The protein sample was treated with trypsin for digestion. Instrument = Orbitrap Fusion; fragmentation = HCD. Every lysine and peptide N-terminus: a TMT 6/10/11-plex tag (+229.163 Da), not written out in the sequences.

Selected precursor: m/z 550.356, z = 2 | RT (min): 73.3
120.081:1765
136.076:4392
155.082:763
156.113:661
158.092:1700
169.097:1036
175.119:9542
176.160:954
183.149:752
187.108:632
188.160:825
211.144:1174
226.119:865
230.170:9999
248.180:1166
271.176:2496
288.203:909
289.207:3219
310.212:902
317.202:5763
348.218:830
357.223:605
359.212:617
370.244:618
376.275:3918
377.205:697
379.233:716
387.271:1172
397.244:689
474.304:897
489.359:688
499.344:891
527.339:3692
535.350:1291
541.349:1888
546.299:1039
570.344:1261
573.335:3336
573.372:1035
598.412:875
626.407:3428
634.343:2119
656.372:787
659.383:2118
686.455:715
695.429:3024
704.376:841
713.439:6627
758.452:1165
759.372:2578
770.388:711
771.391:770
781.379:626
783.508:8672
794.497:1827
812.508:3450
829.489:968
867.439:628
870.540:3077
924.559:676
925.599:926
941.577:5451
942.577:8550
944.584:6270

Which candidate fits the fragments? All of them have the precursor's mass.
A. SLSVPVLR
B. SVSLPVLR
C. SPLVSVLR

Answer: C

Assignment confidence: 99%
Interpreted peaks:
  230.170 intact tag
  175.119 y1
  783.508 y7
  713.439 b5
  317.202 b1
  527.339 b3
  812.508 b6
  626.407 b4
  289.207 a1
  695.429 b5-H2O
  271.176 y2-NH3
  541.349 parent-H2O^2
  794.497 b6-H2O
  158.092 y1-NH3
  211.144 internal PL
  387.271 y3
  169.097 internal VS-H2O
  573.372 y5
  925.599 b7
  288.203 y2
  310.212 internal PLV
  474.304 y4
  499.344 a3
  598.412 a4
  183.149 internal PL-CO
  686.455 y6
  397.244 internal PLVS
  187.108 internal VS
  370.244 y3-NH3